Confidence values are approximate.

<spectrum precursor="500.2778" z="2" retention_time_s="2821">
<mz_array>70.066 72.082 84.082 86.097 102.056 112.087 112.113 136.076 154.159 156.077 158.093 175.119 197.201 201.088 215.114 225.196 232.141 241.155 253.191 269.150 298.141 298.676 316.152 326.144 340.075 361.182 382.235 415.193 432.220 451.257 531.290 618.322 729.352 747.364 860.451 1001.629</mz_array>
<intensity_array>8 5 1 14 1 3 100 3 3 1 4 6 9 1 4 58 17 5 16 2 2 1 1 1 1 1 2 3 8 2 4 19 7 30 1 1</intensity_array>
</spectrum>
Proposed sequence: [Delta:H(2)C(2)]-ILESVAEGR
Conf.: fairly high, 90%
Modifications: an acetaldehyde adduct on the N-terminus | Theoretical neutral mass: 998.5397 Da | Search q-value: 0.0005 | Source protein: Probable ATP-dependent RNA helicase DDX41 (DDX41, Q9UJV9) | Protein positions: 116-124 | Protein's organism: Homo sapiens | Neutral mass: 998.541 Da | Residues whose order the peaks leave open: none
Interpreted peaks:
immonium V 72.082
immonium L/I 86.097
immonium E 102.056
immonium R-NH3 112.087
a1 112.113
y1-NH3 158.093
y1 175.119
int(AE) 201.088
y2-NH3 215.114
a2 225.196
y2 232.141
b2 253.191
int(ESV-H2O) 298.141
int(ESV) 316.152
y3 361.182
b3 382.235
y4-NH3 415.193
y4 432.220
b4-H2O 451.257
y5 531.290
y6 618.322
y7-H2O 729.352
y7 747.364
y8 860.451

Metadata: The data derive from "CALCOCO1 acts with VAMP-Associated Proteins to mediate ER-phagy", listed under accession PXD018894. The sample was taken from Homo sapiens. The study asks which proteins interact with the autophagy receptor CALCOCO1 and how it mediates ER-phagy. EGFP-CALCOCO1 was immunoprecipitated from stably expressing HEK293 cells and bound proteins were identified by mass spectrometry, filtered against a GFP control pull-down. Sample details: strain: Flp-In T-REx HEK293; material: cell lysate; genotype: stable expression of EGFP-CALCOCO1; treatment: bait: EGFP-CALCOCO1; extract: GFP immunoprecipitate. Proteins were proteolysed with trypsin. Measured on Q Exactive (HCD).